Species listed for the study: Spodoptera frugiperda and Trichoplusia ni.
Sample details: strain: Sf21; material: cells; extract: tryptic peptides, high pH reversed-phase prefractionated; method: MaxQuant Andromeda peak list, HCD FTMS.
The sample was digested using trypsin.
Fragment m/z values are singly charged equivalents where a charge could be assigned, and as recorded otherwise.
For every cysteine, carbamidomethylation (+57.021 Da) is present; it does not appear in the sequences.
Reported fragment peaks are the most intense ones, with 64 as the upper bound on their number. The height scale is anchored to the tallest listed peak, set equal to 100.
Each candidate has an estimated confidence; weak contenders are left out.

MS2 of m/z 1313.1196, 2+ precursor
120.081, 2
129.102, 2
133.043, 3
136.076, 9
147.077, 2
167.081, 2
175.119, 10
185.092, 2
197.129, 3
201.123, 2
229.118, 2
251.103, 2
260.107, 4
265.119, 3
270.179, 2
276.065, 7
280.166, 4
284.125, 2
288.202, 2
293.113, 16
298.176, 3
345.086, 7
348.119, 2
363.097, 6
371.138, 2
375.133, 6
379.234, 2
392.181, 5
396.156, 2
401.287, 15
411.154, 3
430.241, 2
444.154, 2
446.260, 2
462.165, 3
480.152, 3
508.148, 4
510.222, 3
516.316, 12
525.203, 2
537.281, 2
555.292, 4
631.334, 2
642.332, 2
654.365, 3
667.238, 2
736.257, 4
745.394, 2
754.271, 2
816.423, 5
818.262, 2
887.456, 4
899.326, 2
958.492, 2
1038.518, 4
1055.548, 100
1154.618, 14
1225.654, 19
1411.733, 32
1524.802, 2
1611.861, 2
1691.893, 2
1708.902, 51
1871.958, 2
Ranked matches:
#1 YEVCDSYPSIWAVPAAANDDLLR | 0.99
PTMs: only the fixed ones; Mass error: +1.1 ppm; From protein: phosphatidylinositol-3,5-bisphosphate 3-phosphatase (LOC118262807, A0A2H1WKH1); Precursor neutral mass: 2624.225 Da
Fragment ions: 133.04 [imm. C(cam)]; 136.08 [imm. Y]; 167.08 [internal-PS-H2O]; 175.12 [y1]; 185.09 [internal-PS]; 197.13 [internal-VP]; 201.12 [internal-SI]; 229.12 [internal-EV]; 251.10 [internal-SY]; 260.11 [internal-VC]; 265.12 [a2]; 276.07 [internal-CD]; 280.17 [internal-PSI-H2O]; 288.20 [y2]; 293.11 [b2]; 298.18 [internal-PSI]; 345.09 [internal-CDS-H2O]; 363.10 [internal-CDS]; 375.13 [internal-VCD]; 392.18 [b3]; 401.29 [y3]; 462.17 [internal-VCDS]; 516.32 [y4]; 555.29 [internal-PSIWA]; 631.33 [y5]; 654.37 [internal-PSIWAV]; 667.24 [b5]; 736.26 [b6-H2O]; 745.39 [y6]; 754.27 [b6]; 816.42 [y7]; 887.46 [y8]; 899.33 [b7-H2O]; 958.49 [y9]; 1038.52 [y10-NH3]; 1055.55 [y10]; 1154.62 [y11]; 1225.65 [y12]; 1411.73 [y13]; 1524.80 [y14]; 1611.86 [y15]; 1691.89 [y16-NH3]; 1708.90 [y16]; 1871.96 [y17]